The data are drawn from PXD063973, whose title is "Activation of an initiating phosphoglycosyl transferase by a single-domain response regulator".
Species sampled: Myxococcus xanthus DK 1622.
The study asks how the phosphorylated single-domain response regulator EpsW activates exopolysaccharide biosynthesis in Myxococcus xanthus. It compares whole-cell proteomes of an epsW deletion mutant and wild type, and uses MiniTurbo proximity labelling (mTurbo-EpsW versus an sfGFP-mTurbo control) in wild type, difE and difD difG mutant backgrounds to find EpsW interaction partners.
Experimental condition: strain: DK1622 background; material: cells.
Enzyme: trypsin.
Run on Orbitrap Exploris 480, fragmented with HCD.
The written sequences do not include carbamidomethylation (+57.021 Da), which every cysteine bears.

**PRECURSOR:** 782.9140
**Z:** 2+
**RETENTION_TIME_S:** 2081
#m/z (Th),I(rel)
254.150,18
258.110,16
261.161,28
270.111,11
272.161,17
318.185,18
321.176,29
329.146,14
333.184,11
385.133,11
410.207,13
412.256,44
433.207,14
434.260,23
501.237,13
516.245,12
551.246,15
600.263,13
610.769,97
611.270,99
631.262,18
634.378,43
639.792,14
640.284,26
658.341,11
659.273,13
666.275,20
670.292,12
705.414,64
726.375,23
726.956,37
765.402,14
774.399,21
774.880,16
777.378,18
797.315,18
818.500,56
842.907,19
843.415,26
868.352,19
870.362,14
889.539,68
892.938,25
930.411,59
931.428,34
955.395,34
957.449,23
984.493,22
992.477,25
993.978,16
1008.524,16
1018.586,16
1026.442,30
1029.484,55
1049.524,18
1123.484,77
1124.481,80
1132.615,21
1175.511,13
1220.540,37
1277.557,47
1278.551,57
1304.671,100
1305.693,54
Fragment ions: 321.176: y3, 434.260: y4, 634.378: y6, 705.414: y7, 818.500: y8, 889.539: y9, 1018.586: y10, 1132.615: y11, 1304.671: y13, 726.375: y14(2+), 261.161: b2, 318.185: b3, 433.207: b4, 659.273: b6-NH3, 774.399: p-NH3(2+), 254.150: LAS-H2O internal, 272.161: LAS internal
Leading candidate: LFGDNEALASILSSK, probability 99%
Monoisotopic mass: 1563.8144 Da
Bonds covered: 11 of 14
From protein: NADAR domain-containing protein (MXAN_5330, Q1D1J3)
Taxon: Myxococcus xanthus
Neutral mass: 1563.813 Da